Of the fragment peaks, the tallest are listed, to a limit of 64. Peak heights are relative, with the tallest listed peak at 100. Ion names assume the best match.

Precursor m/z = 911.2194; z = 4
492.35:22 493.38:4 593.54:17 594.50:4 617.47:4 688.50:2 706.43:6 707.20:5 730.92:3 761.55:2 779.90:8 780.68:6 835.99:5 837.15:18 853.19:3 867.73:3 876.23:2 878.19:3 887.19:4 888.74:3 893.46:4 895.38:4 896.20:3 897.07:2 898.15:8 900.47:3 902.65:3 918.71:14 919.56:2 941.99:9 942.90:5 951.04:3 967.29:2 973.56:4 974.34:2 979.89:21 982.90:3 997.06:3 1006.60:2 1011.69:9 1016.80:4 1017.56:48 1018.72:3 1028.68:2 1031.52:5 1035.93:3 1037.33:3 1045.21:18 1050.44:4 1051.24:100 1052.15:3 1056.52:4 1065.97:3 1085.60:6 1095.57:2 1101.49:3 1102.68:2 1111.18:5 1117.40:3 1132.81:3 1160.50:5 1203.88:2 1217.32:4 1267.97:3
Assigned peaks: {"b28+++": 1051.24, "b27+++": 1017.56, "y4": 492.35, "b26+++": 979.89, "b28-H2O+++ or b28-NH3+++": 1045.21, "b15++": 837.15, "y5": 593.54, "b16++": 918.71, "b25+++": 941.99, "y6": 706.43, "b10": 1056.52, "y5 isotope": 594.50, "y4 isotope": 493.38}
Match: TGGLHSFEQVKDIFLYPEQFSVENGLLTPTFK (0.90)
Modifications: none | Mass error: +0.9 ppm | Bonds covered: 7 of 31 | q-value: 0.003 | Order taken from the database: T1-V10, K11-L15, P17-G25, P29-K32

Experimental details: Sample origin: Magallana gigas. Experimental condition: material: gill mitochondria. Proteolysis was carried out with trypsin. Note that fragmentation was by CID. Fragment masses are of low resolution, good to about 0.5 m/z.